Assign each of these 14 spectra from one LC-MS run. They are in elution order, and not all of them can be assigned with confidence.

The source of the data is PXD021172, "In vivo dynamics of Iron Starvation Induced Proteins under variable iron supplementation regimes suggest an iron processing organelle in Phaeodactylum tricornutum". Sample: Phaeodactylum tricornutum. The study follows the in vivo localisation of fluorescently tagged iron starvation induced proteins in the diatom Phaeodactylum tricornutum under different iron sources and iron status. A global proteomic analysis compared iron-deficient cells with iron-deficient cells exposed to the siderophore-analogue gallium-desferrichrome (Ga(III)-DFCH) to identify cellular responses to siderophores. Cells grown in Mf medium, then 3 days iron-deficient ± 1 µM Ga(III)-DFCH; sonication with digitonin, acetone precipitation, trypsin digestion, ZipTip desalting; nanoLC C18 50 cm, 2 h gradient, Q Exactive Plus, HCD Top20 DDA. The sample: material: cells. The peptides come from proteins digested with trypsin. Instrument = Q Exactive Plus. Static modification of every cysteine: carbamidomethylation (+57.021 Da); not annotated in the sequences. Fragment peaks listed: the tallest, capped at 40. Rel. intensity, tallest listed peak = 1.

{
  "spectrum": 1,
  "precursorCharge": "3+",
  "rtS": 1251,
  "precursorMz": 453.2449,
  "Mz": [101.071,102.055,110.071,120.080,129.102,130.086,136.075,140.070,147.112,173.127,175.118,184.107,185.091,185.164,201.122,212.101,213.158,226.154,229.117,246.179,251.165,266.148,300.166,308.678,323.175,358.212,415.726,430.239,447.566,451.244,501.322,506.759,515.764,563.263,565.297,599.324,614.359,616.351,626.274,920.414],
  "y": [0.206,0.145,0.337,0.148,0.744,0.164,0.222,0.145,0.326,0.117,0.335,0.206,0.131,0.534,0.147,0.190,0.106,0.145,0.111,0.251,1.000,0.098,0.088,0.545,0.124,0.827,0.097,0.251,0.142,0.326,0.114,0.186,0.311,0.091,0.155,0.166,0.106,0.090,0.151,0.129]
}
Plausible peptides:
* VLPKEEVSDDVK [0.90]
Peak labels:
147.112  y1 +K
246.179  y2 +V
563.263  y5 +SDD
920.414  y8 +EEV
213.158  b2 +VL
129.102  y1-H2O
130.086  y1-NH3
185.164  a2
447.566  parent-NH3 3+
102.055  immonium E

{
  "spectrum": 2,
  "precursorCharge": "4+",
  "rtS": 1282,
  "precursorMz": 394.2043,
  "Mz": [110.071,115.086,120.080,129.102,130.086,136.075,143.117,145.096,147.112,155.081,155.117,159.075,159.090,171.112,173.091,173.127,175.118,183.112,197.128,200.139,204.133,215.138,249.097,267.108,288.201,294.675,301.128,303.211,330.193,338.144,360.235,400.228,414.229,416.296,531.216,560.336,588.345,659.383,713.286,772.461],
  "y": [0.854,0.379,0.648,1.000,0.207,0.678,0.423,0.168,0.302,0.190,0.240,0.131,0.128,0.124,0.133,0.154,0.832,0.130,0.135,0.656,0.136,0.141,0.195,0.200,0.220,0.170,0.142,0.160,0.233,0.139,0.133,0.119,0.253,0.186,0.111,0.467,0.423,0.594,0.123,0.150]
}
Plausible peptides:
* EDLSVEEAIDLGKR [0.85]
Peak labels:
175.118  y1 +R
303.211  y2 +K
360.235  y3 +G
588.345  y5 +DL
294.675  y5 2+
772.461  y7 +AI

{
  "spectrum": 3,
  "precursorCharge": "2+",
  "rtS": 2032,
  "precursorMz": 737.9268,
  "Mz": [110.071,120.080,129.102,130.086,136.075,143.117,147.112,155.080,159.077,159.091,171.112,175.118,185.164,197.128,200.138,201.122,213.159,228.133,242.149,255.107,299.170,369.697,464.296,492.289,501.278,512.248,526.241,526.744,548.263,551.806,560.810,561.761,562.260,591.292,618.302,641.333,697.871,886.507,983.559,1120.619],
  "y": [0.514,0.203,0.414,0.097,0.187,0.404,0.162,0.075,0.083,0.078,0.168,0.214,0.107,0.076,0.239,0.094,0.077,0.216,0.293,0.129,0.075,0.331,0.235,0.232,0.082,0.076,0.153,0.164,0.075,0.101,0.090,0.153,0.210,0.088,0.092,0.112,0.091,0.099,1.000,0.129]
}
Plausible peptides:
* AVALHPGVVATNLGR [0.90]
Peak labels:
175.118  y1 +R
886.507  y9
983.559  y10 +P
1120.619  y11 +H
560.810  y11 2+
171.112  b2 +AV
242.149  b3 +A
492.289  b5 +LH
551.806  y11-H2O 2+
143.117  a2
464.296  a5
155.080  internal PG
200.138  internal NL-CO
228.133  internal NL
110.071  immonium H

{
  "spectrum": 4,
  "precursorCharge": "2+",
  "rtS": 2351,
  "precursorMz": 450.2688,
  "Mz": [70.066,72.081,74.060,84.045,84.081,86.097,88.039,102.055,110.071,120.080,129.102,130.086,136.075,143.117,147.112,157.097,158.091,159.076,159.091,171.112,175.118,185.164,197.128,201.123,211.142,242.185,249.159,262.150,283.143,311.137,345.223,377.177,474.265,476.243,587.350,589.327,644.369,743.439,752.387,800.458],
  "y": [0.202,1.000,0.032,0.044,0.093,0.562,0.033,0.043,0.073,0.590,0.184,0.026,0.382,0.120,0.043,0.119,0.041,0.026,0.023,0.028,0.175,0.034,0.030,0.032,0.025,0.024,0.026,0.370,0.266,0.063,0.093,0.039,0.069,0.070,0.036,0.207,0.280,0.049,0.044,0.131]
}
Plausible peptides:
* VGVGLEGLR [0.99]
Peak labels:
175.118  y1 +R
345.223  y3 +GL
474.265  y4 +E
587.350  y5 +L
644.369  y6 +G
743.439  y7 +V
800.458  y8 +G
157.097  b2 +VG
158.091  y1-NH3
129.102  a2
143.117  internal GL-CO
171.112  internal GL
72.081  immonium V
84.045  immonium E-H2O
86.097  immonium L/I
102.055  immonium E

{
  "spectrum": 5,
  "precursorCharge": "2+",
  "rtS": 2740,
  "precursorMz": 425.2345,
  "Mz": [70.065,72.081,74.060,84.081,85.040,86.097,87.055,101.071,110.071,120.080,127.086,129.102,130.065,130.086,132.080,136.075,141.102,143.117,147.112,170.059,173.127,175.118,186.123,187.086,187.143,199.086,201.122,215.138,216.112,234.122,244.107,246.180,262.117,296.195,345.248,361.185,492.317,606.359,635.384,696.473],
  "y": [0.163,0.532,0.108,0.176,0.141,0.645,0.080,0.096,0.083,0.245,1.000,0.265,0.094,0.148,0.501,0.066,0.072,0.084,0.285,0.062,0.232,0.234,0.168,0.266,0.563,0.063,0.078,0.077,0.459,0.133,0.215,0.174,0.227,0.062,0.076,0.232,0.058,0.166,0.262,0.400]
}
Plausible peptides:
* GWNFVVK [0.99]
Peak labels:
147.112  y1 +K
246.180  y2 +V
345.248  y3 +V
492.317  y4 +F
606.359  y5 +N
244.107  b2 +GW
129.102  y1-H2O
130.086  y1-NH3
216.112  a2
361.185  internal NFV
72.081  immonium V
84.081  immonium K-NH3
87.055  immonium N
120.080  immonium F

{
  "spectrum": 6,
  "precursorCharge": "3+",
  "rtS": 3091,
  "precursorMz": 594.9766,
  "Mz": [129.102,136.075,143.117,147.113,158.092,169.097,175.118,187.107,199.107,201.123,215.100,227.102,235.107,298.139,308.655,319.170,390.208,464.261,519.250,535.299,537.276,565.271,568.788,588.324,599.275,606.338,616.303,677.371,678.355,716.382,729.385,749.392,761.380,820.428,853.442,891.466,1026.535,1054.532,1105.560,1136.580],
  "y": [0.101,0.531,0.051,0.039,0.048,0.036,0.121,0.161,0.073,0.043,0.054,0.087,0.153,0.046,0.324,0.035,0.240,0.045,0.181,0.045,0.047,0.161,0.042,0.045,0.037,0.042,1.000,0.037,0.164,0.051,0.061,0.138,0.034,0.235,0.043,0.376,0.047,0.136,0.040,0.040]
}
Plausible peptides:
* DVAAAHIAAAYLPEASGR [0.99]
Peak labels:
175.118  y1 +R
319.170  y3 +SG
390.208  y4 +A
519.250  y5 +E
616.303  y6 +P
308.655  y6 2+
729.385  y7 +L
1105.560  y11
215.100  b2 +DV
565.271  b6
678.355  b7 +I
749.392  b8 +A
820.428  b9 +A
891.466  b10 +A
1054.532  b11 +Y
158.092  y1-NH3
599.275  y6-NH3
187.107  a2
537.276  a6
1026.535  a11
199.107  internal PE-CO
227.102  internal PE
235.107  internal AY
298.139  internal PEA
136.075  immonium Y

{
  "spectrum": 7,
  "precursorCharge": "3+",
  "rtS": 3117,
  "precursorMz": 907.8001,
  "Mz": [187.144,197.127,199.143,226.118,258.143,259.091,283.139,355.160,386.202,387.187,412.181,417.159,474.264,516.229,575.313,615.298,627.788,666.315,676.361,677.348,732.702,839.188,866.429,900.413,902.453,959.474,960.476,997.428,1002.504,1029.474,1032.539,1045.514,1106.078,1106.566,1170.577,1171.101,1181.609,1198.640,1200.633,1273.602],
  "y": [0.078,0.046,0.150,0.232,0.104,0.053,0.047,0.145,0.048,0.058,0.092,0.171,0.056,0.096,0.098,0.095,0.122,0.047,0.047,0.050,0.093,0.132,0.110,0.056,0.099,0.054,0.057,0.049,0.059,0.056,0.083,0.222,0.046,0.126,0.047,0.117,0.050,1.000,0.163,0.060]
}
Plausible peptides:
* VGPQEFTVASDAAHIPVQSEVNQAVK [0.60]
Peak labels:
1002.504  y9
1198.640  y11 +PV
1032.539  y20 2+
1106.078  y21 2+ +F
1170.577  y22 2+ +E
1273.602  b13
1181.609  y11-NH3
959.474  b19-NH3 2+
258.143  internal VAS
283.139  internal GPQ
355.160  internal PQE
412.181  internal GPQE

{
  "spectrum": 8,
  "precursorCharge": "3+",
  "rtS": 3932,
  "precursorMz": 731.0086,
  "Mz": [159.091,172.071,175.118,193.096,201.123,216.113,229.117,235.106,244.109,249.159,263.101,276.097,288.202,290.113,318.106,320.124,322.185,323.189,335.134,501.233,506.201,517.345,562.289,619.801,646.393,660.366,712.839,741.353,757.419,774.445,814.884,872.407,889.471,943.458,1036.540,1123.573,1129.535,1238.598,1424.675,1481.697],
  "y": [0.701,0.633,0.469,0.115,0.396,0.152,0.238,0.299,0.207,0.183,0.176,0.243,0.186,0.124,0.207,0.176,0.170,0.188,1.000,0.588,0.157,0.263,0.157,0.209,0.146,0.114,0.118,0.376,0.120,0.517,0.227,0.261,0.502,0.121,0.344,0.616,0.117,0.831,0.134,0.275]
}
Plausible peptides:
* NGYIDFGWDSFDQETKLR [0.99]
Peak labels:
175.118  y1 +R
288.202  y2 +L
517.345  y4 +TK
646.393  y5 +E
774.445  y6 +Q
889.471  y7 +D
1036.540  y8 +F
1123.573  y9 +S
562.289  y9 2+
1238.598  y10 +D
619.801  y10 2+
1424.675  y11 +W
712.839  y11 2+
1481.697  y12 +G
741.353  y12 2+
814.884  y13 2+ +F
872.407  y14 2+ +D
172.071  b2 +NG
335.134  b3 +Y
757.419  y6-NH3
318.106  b3-NH3
201.123  internal ID-CO
216.113  internal GW-CO
229.117  internal ID
235.106  internal SF
244.109  internal GW
263.101  internal DF
320.124  internal DFG
506.201  internal DFGW
159.091  immonium W

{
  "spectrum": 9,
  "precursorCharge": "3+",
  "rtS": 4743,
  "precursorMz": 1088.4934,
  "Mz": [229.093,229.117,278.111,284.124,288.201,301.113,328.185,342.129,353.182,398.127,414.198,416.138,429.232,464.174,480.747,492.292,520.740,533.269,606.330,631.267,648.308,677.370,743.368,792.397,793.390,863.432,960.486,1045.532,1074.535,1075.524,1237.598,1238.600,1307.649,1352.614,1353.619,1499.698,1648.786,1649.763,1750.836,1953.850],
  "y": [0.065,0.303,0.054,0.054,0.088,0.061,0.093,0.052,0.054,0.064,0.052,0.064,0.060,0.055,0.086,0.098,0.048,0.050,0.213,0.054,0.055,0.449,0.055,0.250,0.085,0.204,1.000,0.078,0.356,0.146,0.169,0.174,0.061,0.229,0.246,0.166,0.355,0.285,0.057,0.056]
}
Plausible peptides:
* ALYNADLASMDIEGGGDAFDYNPADANGFIR [0.90]
Peak labels:
288.201  y2 +IR
492.292  y4 +GF
606.330  y5 +N
677.370  y6 +A
792.397  y7 +D
863.432  y8 +A
960.486  y9 +P
480.747  y9 2+
1074.535  y10 +N
1237.598  y11 +Y
1352.614  y12 +D
1499.698  y13 +F
533.269  b5
648.308  b6 +D
631.267  b6-NH3
743.368  b7-H2O
229.117  internal DL
278.111  internal YN
284.124  internal PAD
301.113  internal NAD
414.198  internal NADL
464.174  internal YNAD
1238.600  y11 13C
1353.619  y12 13C

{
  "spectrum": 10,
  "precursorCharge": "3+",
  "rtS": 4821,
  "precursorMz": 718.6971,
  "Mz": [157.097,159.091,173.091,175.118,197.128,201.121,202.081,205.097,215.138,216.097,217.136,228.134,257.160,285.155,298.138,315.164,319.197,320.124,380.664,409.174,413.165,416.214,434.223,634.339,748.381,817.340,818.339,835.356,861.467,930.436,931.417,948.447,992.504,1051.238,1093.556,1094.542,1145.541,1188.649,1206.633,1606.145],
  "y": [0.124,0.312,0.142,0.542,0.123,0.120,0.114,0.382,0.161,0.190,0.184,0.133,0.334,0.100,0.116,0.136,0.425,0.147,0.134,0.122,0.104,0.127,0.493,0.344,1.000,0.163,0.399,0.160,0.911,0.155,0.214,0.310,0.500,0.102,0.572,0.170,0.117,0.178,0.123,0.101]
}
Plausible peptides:
* FGDTAANTGILTMLNSLDATK [0.99]
Peak labels:
319.197  y3 +ATK
434.223  y4 +D
634.339  y6 +SL
748.381  y7 +N
861.467  y8 +L
992.504  y9 +M
1093.556  y10 +T
1206.633  y11 +L
205.097  b2 +FG
320.124  b3 +D
835.356  b9
948.447  b10 +I
416.214  y4-H2O
817.340  b9-H2O
818.339  b9-NH3
930.436  b10-H2O
931.417  b10-NH3
1145.541  b12-NH3
173.091  internal TA
197.128  internal LT-H2O
201.121  internal SL
202.081  internal NS
215.138  internal LT
216.097  internal NT
228.134  internal LN
315.164  internal LNS

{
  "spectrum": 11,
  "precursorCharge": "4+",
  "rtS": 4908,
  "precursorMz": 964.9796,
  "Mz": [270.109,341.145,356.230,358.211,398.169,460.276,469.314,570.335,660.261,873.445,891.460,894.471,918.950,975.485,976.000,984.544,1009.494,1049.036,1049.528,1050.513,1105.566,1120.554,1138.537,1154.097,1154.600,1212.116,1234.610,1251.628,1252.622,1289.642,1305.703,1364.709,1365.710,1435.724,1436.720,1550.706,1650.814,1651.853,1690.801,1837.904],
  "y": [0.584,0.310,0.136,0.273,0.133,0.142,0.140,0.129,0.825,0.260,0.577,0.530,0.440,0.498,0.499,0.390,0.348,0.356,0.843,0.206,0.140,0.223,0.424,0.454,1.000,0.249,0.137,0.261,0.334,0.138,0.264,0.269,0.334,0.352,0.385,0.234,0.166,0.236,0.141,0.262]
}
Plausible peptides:
* NKLLDGSYPGDAGFDPLFLADSQALLEDYRDAEIK [0.90]
Peak labels:
460.276  y4
894.471  y7 +YRD
1009.494  y8 +D
1138.537  y9 +E
1251.628  y10 +L
1364.709  y11 +L
1435.724  y12 +A
1650.814  y14 +SQ
918.950  y16 2+ +AD
975.485  y17 2+ +L
1049.036  y18 2+ +F
1105.566  y19 2+ +L
1154.097  y20 2+ +P
356.230  b3 +NKL
469.314  b4 +L
891.460  b8
1550.706  b15
1234.610  y10-NH3
873.445  b8-H2O
1690.801  b31-NH3 2+
270.109  internal PGD
341.145  internal PGDA
358.211  internal PLF
398.169  internal PGDAG
1154.600  y20 2+ 13C
1252.622  y10 13C
1365.710  y11 13C
1436.720  y12 13C

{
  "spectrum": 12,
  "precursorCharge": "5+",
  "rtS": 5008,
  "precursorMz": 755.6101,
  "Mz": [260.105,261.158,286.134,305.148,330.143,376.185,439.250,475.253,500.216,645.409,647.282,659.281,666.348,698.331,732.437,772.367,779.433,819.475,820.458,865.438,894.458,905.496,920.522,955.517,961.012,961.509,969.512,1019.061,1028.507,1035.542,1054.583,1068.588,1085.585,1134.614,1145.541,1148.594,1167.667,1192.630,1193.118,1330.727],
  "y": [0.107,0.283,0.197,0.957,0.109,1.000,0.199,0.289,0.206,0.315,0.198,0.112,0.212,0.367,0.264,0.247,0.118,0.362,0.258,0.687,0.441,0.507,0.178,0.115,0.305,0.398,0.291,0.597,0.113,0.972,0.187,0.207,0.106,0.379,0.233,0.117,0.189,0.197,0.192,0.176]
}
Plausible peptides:
* LLPVPDSIGLDVATSCVVQGLTAHYLVTSAHADLIK [0.90]
Peak labels:
955.517  y9
1054.583  y10 +V
1167.667  y11 +L
1330.727  y12 +Y
820.458  y15 2+ +TAH
905.496  y17 2+ +GL
969.512  y18 2+ +Q
1019.061  y19 2+ +V
1068.588  y20 2+ +V
1148.594  y21 2+ +C
961.509  y27 3+
961.012  y18-NH3 2+

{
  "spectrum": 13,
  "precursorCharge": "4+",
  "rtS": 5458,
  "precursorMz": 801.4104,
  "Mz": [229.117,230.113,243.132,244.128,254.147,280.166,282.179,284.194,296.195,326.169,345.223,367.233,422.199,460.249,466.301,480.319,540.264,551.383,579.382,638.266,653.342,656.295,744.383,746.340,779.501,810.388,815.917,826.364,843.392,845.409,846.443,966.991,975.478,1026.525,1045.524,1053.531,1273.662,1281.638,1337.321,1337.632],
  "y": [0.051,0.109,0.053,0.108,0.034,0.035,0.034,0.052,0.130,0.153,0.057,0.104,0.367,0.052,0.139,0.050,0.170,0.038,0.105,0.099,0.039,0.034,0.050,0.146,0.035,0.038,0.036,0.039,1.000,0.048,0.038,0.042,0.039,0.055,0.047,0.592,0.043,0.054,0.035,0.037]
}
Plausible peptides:
* LGIPVVSILDTNCDPDLVDIPIPGNDDAVR [0.90]
Peak labels:
345.223  y3 +AVR
460.249  y4 +D
746.340  y7 +GND
843.392  y8 +P
422.199  y8 2+
1053.531  y10 +PI
1281.638  y12 +DI
284.194  b3 +LGI
480.319  b5 +PV
579.382  b6 +V
779.501  b8 +SI
826.364  y8-NH3
229.117  internal LD
296.195  internal PVV
326.169  internal PDL
367.233  internal GIPV
540.264  internal PDLVD

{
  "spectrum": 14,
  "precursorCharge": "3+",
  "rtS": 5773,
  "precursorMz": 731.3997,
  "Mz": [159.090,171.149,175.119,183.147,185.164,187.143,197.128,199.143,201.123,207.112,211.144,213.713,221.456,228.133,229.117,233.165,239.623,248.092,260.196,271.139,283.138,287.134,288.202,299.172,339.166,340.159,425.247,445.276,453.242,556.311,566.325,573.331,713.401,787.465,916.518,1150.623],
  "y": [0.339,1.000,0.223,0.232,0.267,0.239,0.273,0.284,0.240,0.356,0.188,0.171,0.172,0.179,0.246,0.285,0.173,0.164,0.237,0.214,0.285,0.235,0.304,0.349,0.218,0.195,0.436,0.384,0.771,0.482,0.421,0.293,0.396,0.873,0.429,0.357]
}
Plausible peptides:
* VVPGQGIIFMSFETIQNALK [0.90]
Peak labels:
260.196  y2 +LK
445.276  y4 +NA
573.331  y5 +Q
787.465  y7 +TI
916.518  y8 +E
1150.623  y10 +SF
199.143  b2 +VV
556.311  y5-NH3
171.149  a2
283.138  internal PGQ
299.172  internal QGI
340.159  internal PGQG
453.242  internal PGQGI
566.325  internal PGQGII